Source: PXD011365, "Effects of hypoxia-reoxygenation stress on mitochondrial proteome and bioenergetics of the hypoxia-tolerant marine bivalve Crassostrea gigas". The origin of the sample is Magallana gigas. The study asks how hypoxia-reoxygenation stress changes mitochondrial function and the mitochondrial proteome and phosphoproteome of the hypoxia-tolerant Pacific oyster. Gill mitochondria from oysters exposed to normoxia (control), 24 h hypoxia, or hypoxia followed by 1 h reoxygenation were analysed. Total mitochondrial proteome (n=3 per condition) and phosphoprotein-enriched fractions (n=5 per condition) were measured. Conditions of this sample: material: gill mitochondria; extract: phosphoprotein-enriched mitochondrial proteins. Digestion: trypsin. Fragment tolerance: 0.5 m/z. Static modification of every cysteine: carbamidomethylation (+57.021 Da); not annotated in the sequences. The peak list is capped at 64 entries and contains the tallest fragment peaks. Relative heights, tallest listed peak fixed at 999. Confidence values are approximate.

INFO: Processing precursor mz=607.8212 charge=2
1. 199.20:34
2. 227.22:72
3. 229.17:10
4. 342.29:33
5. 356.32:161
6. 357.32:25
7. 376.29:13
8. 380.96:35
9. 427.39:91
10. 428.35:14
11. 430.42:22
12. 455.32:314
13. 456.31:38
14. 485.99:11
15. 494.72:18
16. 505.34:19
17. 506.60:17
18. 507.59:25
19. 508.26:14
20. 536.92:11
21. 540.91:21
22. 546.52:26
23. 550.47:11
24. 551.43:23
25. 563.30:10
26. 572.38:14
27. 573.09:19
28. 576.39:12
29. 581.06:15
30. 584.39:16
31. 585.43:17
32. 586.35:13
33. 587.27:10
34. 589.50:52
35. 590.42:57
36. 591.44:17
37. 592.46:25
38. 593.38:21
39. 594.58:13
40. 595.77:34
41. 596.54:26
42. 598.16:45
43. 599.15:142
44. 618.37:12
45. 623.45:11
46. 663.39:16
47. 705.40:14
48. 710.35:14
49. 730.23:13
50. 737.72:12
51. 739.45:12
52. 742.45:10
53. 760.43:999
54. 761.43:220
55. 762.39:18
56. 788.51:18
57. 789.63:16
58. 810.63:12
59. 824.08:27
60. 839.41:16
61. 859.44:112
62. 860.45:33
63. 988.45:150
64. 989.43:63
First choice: ILEVPASESNR, 0.99
Mods: none
Elemental formula: C51H87N15O19
Mass error: -2.0 ppm
Measured neutral mass: 1213.628 Da
Fragment ions: 760.43 y7, 380.96 y7^2, 859.44 y8, 430.42 y8^2, 988.45 y9, 551.43 y10^2, 227.22 b2, 356.32 b3, 455.32 b4, 199.20 a2, 427.39 a4, 599.15 p-H2O^2, 357.32 b3 iso1, 456.31 b4 iso1, 761.43 y7 iso1, 860.45 y8 iso1, 989.43 y9 iso1